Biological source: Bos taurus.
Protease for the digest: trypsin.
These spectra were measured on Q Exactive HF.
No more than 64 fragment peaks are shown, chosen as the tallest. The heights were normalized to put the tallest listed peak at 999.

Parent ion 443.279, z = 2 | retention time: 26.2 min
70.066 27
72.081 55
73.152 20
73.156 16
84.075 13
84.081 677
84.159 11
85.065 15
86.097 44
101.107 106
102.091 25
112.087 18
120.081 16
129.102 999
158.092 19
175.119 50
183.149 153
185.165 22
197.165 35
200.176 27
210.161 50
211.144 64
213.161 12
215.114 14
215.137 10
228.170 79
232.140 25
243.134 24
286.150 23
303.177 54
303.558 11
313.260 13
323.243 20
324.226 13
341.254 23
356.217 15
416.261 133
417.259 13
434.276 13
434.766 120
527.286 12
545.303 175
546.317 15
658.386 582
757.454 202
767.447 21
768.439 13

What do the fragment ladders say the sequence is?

With m/z 443.279 and charge 2+, the precursor has a neutral mass of 884.543 Da.

From the C-terminus, the y series, with water plus one proton (19.018) as its origin:
y1 175.119: +156.101 = R
y2 232.140: +57.021 = G
y3 303.177: +71.037 = A
y4 416.261: +113.084 = L/I
y5 545.303: +129.042 = E
y6 658.386: +113.083 = L/I
y7 757.454: +99.068 = V
Delta (MH+ - last y): 128.10 = K

b-ion series, N-terminus onward, starting at 1.007 (a proton):
b2 228.170: +227.163 = maybe K + V; order not shown
b3 341.254: +113.084 = L/I

The peptide comes out as KVLELAGR, calculated mass 884.544 Da. Caveat: nothing in these steps tells L from I.

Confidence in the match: very high
Fragment assignments:
175.119	y1
232.140	y2
303.177	y3
416.261	y4
545.303	y5
658.386	y6
757.454	y7
228.170	b2
341.254	b3
158.092	y1-NH3
215.114	y2-NH3
286.150	y3-NH3
210.161	b2-H2O
211.144	b2-NH3
323.243	b3-H2O
324.226	b3-NH3
101.107	a1
200.176	a2
313.260	a3
434.276	prec-H2O 2+
434.766	prec-NH3 2+
185.165	int. VL-CO
213.161	int. VL
215.137	int. LE-CO
243.134	int. LE
356.217	int. LEL
72.081	immonium V
84.081	immonium K-NH3
86.097	immonium L/I
112.087	immonium R-NH3